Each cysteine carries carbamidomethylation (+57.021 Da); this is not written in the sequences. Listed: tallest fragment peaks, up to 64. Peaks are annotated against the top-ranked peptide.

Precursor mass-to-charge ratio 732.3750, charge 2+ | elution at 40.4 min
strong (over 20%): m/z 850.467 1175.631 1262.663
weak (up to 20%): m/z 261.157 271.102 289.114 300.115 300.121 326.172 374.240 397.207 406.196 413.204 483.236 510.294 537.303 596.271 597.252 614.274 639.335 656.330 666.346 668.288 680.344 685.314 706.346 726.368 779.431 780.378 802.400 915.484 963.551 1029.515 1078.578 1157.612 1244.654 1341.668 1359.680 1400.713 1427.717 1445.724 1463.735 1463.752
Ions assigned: 261.157 y2+ | 271.102 b3-H2O+ | 289.114 b3+ | 300.121 internal-SPD | 326.172 internal-PDL | 374.240 y3+ | 397.207 internal-PDLA | 406.196 internal-IEY | 413.204 internal-SPDL | 510.294 internal-PDLAI | 537.303 y4+ | 596.271 b6-H2O+ | 597.252 b6-NH3+ | 614.274 b6+ | 639.335 internal-PDLAIE | 666.346 y5+ | 668.288 b7-NH3+ | 685.314 b7+ | 779.431 y6+ | 850.467 y7+ | 963.551 y8+ | 1078.578 y9+ | 1157.612 y10-H2O+ | 1175.631 y10+ | 1244.654 y11-H2O+ | 1262.663 y11+ | 1463.735 p+
Assignment: NSSPDLAIEYLNK, probability 99%
Mods: none
Calculated mass: 1462.7304 Da
Mass error: +3.5 ppm
Bond coverage: 10 of 12
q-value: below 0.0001

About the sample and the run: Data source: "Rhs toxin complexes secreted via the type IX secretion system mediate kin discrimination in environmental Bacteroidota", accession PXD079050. Species: Chryseobacterium nematophagum. Recorded for this sample: material: culture supernatant (secreted proteins); genotype: wild type; time: overnight culture; extract: TCA precipitation. The digest was prepared with trypsin. Spectra from timsTOF HT.